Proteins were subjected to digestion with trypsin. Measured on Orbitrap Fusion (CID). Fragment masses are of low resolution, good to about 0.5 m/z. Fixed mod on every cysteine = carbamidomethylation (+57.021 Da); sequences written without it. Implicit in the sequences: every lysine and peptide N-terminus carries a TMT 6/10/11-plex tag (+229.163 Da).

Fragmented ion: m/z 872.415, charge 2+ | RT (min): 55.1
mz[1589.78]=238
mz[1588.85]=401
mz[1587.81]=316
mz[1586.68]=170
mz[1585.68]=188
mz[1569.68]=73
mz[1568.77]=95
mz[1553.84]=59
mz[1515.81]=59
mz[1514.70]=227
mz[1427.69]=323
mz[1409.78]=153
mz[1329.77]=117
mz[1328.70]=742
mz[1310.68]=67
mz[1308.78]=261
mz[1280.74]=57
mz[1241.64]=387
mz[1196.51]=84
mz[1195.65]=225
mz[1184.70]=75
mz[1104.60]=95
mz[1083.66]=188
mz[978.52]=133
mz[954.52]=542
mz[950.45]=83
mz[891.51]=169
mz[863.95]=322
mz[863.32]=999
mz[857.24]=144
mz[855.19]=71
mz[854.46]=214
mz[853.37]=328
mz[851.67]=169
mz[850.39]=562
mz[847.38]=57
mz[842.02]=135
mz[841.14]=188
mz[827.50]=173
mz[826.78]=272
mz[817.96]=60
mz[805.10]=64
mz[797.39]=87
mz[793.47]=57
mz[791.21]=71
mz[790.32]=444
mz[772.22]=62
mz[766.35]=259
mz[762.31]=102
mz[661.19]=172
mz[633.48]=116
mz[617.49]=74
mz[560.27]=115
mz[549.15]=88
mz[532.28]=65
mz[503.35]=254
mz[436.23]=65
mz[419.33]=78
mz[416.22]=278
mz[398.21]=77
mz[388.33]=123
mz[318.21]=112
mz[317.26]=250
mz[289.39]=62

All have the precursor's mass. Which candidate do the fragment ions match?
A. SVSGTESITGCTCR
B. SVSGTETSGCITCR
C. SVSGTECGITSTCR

B, that is, SVSGTETSGCITCR.

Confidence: firm, 99%
Marked peaks: 863.32 (precursor-18^2+), 1328.70 (y12), 954.52 (y8), 790.32 (b6), 1241.64 (y11), 853.37 (y7), 1427.69 (y13), 416.22 (b2), 1308.78 (b11), 766.35 (y6), 503.35 (b3), 317.26 (b1), 1195.65 (b10), 854.46 (y7 M+1), 1083.66 (y9), 661.19 (b5), 891.51 (b7), 1409.78 (b12), 978.52 (b8), 388.33 (a2), 1329.77 (y12 M+1), 633.48 (a5), 560.27 (b4), 549.15 (y4), 1196.51 (b10 M+1), 419.33 (y3-17), 398.21 (b2-18), 1184.70 (y10), 791.21 (b6 M+1), 1310.68 (y12-18), 436.23 (y3), 289.39 (a1), 1280.74 (a11)